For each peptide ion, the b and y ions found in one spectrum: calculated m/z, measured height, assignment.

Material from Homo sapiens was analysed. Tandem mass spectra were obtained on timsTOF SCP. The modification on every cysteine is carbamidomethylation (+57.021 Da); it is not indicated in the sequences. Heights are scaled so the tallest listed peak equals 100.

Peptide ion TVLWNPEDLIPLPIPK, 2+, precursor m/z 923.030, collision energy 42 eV
201.123:42.55 <b2>
244.166:21.90 <y2>
314.207:64.89 <b3>
454.302:69.43 <y4>
500.287:59.08 <b4>
567.386:21.90 <y5>
614.330:30.18 <b5>
664.439:100.00 <y6>
777.523:33.47 <y7>
890.607:31.40 <y8>
955.452:47.92 <b8>
1005.634:26.03 <y9>
1068.536:26.86 <b9>
1134.677:12.40 <y10>
1181.620:17.36 <b10>
1231.730:15.28 <y11>
1345.773:22.73 <y12>
1391.757:22.31 <b12>

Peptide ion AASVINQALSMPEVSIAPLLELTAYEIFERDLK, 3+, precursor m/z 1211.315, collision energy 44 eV
329.182:96.19 <b4>
442.266:93.31 <b5>
556.309:71.44 <b6>
642.335:42.85 <y10(2+)>
684.367:72.36 <b7>
749.401:96.19 <y12(2+)>
755.405:68.55 <b8>
813.922:100.00 <y13(2+)>
868.489:85.69 <b9>
955.521:50.49 <b10>
1011.051:40.94 <y17(2+)>
1086.561:40.94 <b11>
1439.270:51.42 <y25(2+)>

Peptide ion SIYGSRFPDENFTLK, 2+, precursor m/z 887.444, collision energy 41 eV
260.197:100.00 <y2>
361.245:63.48 <y3>
622.356:68.26 <y5>
664.341:82.71 <b6>
751.398:94.24 <y6>
811.410:23.07 <b7>
1023.489:94.24 <b9>
1152.532:46.14 <b10>

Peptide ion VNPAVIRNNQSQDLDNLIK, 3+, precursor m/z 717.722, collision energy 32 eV
260.197:8.13 <y2>
373.281:24.02 <y3>
382.208:23.33 <b4>
479.764:28.27 <y8(2+)>
481.277:21.56 <b5>
487.324:51.61 <y4>
489.778:47.34 <b9(2+)>
602.351:24.02 <y5>
715.435:21.56 <y6>
779.403:43.12 <y13(2+)>
830.462:29.32 <y7>
832.921:22.62 <b15(2+)>
835.945:73.49 <y14(2+)>
885.479:64.65 <y15(2+)>
889.943:25.81 <b16(2+)>
920.997:50.20 <y16(2+)>
958.520:10.25 <y8>
969.524:100.00 <y17(2+)>
1045.552:21.56 <y9>